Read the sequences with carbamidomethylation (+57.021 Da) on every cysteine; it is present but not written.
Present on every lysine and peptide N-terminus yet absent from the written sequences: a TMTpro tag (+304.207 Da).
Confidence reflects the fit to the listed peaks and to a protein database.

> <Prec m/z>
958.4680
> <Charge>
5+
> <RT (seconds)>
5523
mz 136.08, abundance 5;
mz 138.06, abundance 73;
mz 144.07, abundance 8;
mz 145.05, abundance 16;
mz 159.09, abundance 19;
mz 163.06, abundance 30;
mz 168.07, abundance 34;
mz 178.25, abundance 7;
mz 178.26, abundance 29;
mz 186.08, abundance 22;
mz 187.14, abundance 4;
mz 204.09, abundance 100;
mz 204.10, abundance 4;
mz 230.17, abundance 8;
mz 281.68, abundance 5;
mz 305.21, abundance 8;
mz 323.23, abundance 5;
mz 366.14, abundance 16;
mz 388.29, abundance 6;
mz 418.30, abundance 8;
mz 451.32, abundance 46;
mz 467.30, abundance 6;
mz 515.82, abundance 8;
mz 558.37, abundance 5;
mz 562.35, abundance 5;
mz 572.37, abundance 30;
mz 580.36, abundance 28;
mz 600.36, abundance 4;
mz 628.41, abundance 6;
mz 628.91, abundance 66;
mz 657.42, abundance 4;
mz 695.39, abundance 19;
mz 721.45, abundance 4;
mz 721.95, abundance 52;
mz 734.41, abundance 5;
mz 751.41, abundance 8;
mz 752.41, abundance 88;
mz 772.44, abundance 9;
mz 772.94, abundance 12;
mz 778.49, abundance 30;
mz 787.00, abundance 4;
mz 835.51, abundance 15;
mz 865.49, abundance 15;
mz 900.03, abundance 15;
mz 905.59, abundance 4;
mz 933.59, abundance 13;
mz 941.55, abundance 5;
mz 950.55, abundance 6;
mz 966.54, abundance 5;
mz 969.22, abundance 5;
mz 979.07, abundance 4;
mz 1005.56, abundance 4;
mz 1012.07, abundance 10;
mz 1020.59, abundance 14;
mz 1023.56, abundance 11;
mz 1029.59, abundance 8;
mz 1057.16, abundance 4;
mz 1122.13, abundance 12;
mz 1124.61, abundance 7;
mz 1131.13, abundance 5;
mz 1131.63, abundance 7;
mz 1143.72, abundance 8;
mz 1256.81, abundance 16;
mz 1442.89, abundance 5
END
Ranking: no peptide assigned
Precursor neutral mass: 4787.304 Da

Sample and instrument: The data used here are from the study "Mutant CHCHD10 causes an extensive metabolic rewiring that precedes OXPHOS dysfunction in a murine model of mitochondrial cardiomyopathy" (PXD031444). Organism of origin: Mus musculus. The sample: material: heart. Enzyme used for proteolysis: trypsin. Run on Orbitrap Fusion Lumos, fragmented with HCD.